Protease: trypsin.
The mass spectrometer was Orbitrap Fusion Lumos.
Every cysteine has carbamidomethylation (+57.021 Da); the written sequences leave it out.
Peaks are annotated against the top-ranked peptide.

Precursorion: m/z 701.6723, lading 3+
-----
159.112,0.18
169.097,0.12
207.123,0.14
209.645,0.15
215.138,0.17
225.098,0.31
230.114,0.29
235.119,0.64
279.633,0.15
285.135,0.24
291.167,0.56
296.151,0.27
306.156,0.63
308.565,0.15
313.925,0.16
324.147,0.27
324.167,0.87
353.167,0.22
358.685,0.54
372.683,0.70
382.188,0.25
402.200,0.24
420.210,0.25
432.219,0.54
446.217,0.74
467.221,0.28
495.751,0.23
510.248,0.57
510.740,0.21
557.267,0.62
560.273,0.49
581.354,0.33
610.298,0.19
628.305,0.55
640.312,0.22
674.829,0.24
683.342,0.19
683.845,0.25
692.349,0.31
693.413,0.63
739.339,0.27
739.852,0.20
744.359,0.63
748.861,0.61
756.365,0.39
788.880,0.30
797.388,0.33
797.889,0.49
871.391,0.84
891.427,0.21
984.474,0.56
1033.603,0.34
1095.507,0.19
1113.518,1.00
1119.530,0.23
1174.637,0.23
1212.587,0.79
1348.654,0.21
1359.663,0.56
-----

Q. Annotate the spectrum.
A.
291.167: y3
420.210: y4
557.267: y5
628.305: y6
756.365: y7
871.391: y8
984.474: y9
1113.518: y10
1212.587: y11
1359.663: y12
748.861: y13²⁺
797.388: y14²⁺
324.167: b3
510.248: b4
744.359: b6
372.683: b6²⁺
891.427: b7
446.217: b7²⁺
495.751: b8²⁺
1119.530: b9
560.273: b9²⁺
402.200: y4-H2O
610.298: y6-H2O
739.339: y7-NH3
1095.507: y10-H2O
739.852: y13-H2O²⁺
788.880: y14-NH3²⁺
169.097: b2-H2O
306.156: b3-H2O
159.112: a2
207.123: internal PH-CO
225.098: internal SH
235.119: internal PH
285.135: internal HF
296.151: internal HW-CO
324.147: internal HW
382.188: internal PHF
797.889: y14²⁺ 13C

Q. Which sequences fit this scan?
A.
  VSHWPHFVEIDQAHESGK 0.99

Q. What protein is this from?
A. YD repeat protein (Fjoh_0606, A5FMC0), residues 334 to 351.

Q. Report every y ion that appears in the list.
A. y3, y4, y5, y6, y7, y8, y9, y10, y11, y12, y13 and y14.

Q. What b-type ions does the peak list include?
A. b3, b4, b6, b7, b8 and b9.